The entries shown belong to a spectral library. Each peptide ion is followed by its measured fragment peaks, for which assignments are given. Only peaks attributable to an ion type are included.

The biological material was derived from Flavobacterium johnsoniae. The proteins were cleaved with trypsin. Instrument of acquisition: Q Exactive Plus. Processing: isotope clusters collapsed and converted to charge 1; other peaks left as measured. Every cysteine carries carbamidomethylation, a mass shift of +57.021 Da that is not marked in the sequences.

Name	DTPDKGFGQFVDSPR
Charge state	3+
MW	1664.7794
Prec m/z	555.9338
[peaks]
- 120.081 | 1000 [immonium F]
- 175.118 | 177 [y1+]
- 189.086 | 469 [a2+]
- 217.081 | 138 [b2+]
- 341.180 | 98 [internal PDK]
- 359.203 | 252 [y3+]
- 474.229 | 580 [y4+]
- 573.296 | 440 [y5+]
- 720.366 | 355 [y6+]
- 725.350 | 272 [y13++]
- 905.447 | 159 [y8+]
- 1109.526 | 332 [y10+]
- 1237.630 | 288 [y11+]
END
Confidence: almost certain

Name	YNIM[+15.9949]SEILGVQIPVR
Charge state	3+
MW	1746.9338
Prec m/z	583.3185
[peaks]
- 136.075 | 99 [immonium Y]
- 175.118 | 91 [y1+]
- 186.123 | 69 [y3++]
- 354.214 | 150 [y3-NH3+]
- 371.240 | 547 [y3+]
- 484.322 | 532 [y4+]
- 612.383 | 951 [y5+]
- 711.453 | 113 [y6+]
- 754.305 | 73 [b6+]
- 768.474 | 1000 [y7+]
- 867.392 | 99 [b7+]
- 881.551 | 207 [y8+]
END
Confidence: almost certain

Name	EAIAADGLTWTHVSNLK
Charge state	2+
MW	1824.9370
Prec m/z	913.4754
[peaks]
- 147.112 | 224 [y1+]
- 201.087 | 731 [b2+]
- 296.160 | 300 [b3-H2O+]
- 301.151 | 154 [internal VSN]
- 314.171 | 405 [b3+]
- 385.207 | 289 [b4+]
- 461.273 | 261 [y4+]
- 697.400 | 461 [y6+]
- 756.894 | 132 [y14++]
- 798.446 | 136 [y7+]
- 904.465 | 175 [prec-H2O++]
- 984.518 | 296 [y8+]
- 1085.578 | 1000 [y9+]
- 1255.682 | 406 [y11+]
- 1370.698 | 762 [y12+]
- 1441.740 | 704 [y13+]
- 1512.776 | 280 [y14+]
END
Confidence: almost certain